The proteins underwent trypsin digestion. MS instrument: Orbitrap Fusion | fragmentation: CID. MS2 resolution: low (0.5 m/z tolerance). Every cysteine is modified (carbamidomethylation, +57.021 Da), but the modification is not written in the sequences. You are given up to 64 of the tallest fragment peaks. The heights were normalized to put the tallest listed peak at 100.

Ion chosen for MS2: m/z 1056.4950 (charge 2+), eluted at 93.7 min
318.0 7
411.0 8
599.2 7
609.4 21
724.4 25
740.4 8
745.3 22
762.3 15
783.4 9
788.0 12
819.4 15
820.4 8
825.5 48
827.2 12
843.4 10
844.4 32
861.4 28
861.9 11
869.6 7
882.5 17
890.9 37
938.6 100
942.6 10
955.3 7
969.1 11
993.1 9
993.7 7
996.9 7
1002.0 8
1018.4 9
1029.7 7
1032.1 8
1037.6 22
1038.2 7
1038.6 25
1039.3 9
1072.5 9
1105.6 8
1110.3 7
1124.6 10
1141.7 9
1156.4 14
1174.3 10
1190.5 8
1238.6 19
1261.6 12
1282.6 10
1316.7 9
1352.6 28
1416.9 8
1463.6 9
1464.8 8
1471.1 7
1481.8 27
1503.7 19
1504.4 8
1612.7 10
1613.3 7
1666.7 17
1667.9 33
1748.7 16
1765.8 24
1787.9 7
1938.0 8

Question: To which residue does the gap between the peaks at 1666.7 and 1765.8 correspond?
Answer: The residue mass of valine (V) is 99.1, which matches the gap of 99.1.

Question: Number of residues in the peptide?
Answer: 19 residues in total.

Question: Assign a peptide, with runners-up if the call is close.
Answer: {"AMELGEENNSVLTDYVATR": "99%"}

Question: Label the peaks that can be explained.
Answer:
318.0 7 ?
411.0 8 ?
599.2 7 ?
609.4 21 y5
724.4 25 y6
740.4 8 ?
745.3 22 ?
762.3 15 ?
783.4 9 ?
788.0 12 ?
819.4 15 ?
820.4 8 ?
825.5 48 y7
827.2 12 ?
843.4 10 ?
844.4 32 ?
861.4 28 ?
861.9 11 ?
869.6 7 ?
882.5 17 ?
890.9 37 y16^2
938.6 100 y8
942.6 10 ?
955.3 7 ?
969.1 11 ?
993.1 9 ?
993.7 7 ?
996.9 7 ?
1002.0 8 ?
1018.4 9 ?
1029.7 7 ?
1032.1 8 ?
1037.6 22 y9
1038.2 7 ?
1038.6 25 ?
1039.3 9 ?
1072.5 9 ?
1105.6 8 ?
1110.3 7 ?
1124.6 10 y10
1141.7 9 ?
1156.4 14 b11-H2O
1174.3 10 ?
1190.5 8 ?
1238.6 19 y11
1261.6 12 ?
1282.6 10 ?
1316.7 9 ?
1352.6 28 y12
1416.9 8 ?
1463.6 9 ?
1464.8 8 ?
1471.1 7 ?
1481.8 27 y13
1503.7 19 b14
1504.4 8 ?
1612.7 10 ?
1613.3 7 ?
1666.7 17 b15
1667.9 33 y15
1748.7 16 b16-NH3
1765.8 24 b16
1787.9 7 ?
1938.0 8 b18